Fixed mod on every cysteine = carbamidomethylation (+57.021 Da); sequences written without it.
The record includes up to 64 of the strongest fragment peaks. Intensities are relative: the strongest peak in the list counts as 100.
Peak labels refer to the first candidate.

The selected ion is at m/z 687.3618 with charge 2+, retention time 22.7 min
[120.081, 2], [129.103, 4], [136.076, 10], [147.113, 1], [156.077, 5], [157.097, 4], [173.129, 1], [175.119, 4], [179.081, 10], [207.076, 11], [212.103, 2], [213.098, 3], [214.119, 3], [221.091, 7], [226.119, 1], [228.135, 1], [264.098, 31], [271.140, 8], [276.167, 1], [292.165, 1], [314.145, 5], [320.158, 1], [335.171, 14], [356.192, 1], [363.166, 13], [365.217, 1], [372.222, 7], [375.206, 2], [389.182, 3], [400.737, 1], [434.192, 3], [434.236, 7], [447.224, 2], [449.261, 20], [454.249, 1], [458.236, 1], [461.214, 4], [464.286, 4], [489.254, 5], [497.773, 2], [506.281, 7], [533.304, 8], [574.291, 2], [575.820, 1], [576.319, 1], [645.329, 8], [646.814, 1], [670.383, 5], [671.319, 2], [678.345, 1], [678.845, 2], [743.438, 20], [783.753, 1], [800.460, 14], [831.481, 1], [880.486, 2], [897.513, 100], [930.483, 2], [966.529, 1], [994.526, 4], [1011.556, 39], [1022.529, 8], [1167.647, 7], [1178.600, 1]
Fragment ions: 175.119 y1 | 276.167 y2 | 434.236 y4 | 533.304 y5 | 743.438 y7 | 372.222 y7(2+) | 800.460 y8 | 400.737 y8(2+) | 897.513 y9 | 449.261 y9(2+) | 1011.556 y10 | 506.281 y10(2+) | 1167.647 y12 | 207.076 b1 | 264.098 b2 | 363.166 b3 | 880.486 y9-NH3 | 994.526 y10-NH3 | 497.773 y10-NH3(2+) | 179.081 a1 | 335.171 a3 | 678.845 p-NH3(2+) | 129.103 int. GV-CO | 157.097 int. GV | 212.103 int. NP | 214.119 int. VN | 271.140 int. GVN | 365.217 int. PGPI | 464.286 int. PGPIV | 136.076 Imm-Y
ID: (carb)-YGVNPGPIVGTTR [99%]
Modifications: carbamylation on the N-terminus
Calculated mass: 1372.7099 Da
Error: -0.6 ppm
Share of listed intensity explained: 80%
Species: Homo sapiens
Order not shown by the fragments: P7-I8, G10-T11

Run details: The sample comes from Homo sapiens. Digestion: trypsin. Tandem mass spectra were obtained by HCD.